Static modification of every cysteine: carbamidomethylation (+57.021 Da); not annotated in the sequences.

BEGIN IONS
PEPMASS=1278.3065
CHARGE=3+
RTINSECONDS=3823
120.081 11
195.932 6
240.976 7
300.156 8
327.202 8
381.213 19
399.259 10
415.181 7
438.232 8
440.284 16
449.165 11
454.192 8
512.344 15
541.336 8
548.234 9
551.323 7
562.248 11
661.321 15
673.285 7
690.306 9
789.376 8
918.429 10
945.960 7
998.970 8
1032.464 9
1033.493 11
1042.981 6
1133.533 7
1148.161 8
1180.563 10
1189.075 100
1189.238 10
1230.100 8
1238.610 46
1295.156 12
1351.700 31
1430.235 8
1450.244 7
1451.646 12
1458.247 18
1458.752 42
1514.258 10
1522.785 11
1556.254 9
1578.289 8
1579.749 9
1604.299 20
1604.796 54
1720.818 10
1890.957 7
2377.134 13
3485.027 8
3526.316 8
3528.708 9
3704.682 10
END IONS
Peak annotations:
120.081  immonium F
300.156  int GEL
327.202  int GGVL
381.213  y(3)
415.181  int DGEL
449.165  int FDGE
548.234  b(5)
661.321  b(6)
789.376  b(7)
918.429  b(8)
945.960  y(17)(2+)
1032.464  b(10)
1033.493  y(8)
1180.563  y(21)-17(2+)
1189.075  y(21)(2+)
1230.100  y(22)-17(2+)
1238.610  y(22)(2+)
1295.156  y(23)(2+)
1351.700  y(24)(2+)
1458.247  y(27)(2+)
1458.752  y(27)(2+) 13C
1514.258  y(28)-17(2+)
1522.785  y(28)(2+)
1578.289  y(29)-17(2+)
1720.818  y(15)
2377.134  y(21)
Possible sequences:
1. VFDGELQEGGVLIVPQNFAVAAKSQSDNFEYVSFK | 0.90
Modified residues: none; Monoisotopic mass: 3831.8996 Da; Error: -0.5 ppm; Backbone bonds with an ion: 13 of 34; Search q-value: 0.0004; Source protein: Glycinin G2 (GY2, P04405); Position in protein: 391-425; Neutral mass: 3831.898 Da; Residues the ladder does not order: V1-E5, P15-F18, A19-V20, A21-D27, N28-V32, S33-K35

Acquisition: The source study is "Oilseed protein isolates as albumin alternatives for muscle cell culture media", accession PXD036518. Experimental condition: organism: Glycine max; material: soybean protein isolate; extract: alkaline extraction, acid precipitation, soluble at pH 7.2, ultrafiltration 3 kDa. Proteolysis: trypsin. Which instrument and fragmentation? Orbitrap Exploris 480 and HCD.